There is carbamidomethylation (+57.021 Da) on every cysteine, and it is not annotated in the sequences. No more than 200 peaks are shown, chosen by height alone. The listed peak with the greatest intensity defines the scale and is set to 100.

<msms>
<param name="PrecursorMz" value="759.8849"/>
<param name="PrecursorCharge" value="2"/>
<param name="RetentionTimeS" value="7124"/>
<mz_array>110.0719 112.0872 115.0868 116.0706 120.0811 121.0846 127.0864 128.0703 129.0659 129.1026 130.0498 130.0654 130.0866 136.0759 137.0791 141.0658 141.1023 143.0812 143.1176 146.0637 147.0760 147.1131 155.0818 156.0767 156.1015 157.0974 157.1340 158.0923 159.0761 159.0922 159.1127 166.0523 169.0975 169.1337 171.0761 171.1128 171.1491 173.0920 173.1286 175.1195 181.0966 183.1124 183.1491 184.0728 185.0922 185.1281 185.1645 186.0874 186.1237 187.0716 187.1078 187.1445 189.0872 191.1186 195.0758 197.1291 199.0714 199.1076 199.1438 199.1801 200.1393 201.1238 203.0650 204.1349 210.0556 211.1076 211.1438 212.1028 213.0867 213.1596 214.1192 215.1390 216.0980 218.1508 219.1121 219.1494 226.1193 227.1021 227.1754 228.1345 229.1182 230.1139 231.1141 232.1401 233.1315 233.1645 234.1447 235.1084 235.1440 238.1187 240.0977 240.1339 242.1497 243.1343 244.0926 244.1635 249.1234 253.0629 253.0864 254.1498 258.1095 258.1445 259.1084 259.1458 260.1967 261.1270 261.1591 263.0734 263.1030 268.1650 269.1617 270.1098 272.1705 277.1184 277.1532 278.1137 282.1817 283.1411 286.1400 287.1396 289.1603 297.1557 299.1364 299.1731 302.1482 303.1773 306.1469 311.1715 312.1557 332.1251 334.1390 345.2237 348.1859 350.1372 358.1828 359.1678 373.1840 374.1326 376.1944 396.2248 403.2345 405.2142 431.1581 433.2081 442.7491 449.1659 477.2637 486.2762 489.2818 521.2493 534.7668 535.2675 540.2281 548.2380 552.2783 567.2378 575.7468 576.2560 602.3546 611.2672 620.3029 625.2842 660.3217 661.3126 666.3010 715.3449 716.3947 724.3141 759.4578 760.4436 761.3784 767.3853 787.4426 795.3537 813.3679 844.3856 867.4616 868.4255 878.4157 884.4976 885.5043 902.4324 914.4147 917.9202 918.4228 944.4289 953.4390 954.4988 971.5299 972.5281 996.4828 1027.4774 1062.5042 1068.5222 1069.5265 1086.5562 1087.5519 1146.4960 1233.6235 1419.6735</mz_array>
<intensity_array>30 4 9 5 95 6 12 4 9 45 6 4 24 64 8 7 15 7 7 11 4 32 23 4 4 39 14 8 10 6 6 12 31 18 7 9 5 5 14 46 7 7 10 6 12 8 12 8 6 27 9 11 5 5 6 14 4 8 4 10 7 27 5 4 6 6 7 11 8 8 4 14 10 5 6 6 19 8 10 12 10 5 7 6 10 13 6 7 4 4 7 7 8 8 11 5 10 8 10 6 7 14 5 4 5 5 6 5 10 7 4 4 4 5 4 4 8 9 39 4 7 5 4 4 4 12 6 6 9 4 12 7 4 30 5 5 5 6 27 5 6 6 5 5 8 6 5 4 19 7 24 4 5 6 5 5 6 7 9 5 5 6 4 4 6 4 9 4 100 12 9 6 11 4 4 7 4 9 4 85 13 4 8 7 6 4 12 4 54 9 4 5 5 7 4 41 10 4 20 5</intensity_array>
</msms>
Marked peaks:
175.12	y1
289.16	y2
376.19	y3
489.28	y4
602.35	y5
787.44	y7
884.50	y8
442.75	y8++
971.53	y9
1086.56	y10
1233.62	y11
1419.67	y13
157.10	b2
286.14	b3
433.21	b4
548.24	b5
158.09	y1-NH3
358.18	y3-H2O
359.17	y3-NH3
867.46	y8-NH3
954.50	y9-NH3
477.26	y9-H2O++
129.10	a2
258.14	a3
405.21	a4
283.14	int PAN
299.17	int ANL
332.13	int FDS-H2O
334.14	int GEF
350.14	int FDS
396.22	int PANL
449.17	int GEFD
112.09	imm(R-NH3)
120.08	imm(F)
121.08	imm(F) M+1
259.15	a3 M+1
885.50	y8 M+1
972.53	y9 M+1
1087.55	y10 M+1
First choice: VGEFDSPANLLSNR
Estimated confidence: high, 99%
Modifications: none
Molecular formula: C65H103N19O23
Monoisotopic mass: 1517.7474 Da
Error: +5.1 ppm
Share of listed intensity explained: 33%
From protein: Multidrug resistance-associated protein 1 (mrp-4, G5EFP3)
Position in protein: 1546-1559
Order not fixed by the main ion series: A8-N9

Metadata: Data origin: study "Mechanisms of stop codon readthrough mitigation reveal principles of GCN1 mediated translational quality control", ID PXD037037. The study covers Caenorhabditis elegans and Homo sapiens. Digestion was done with trypsin. The mass spectrometer used was Q Exactive HF, with HCD as the fragmentation method.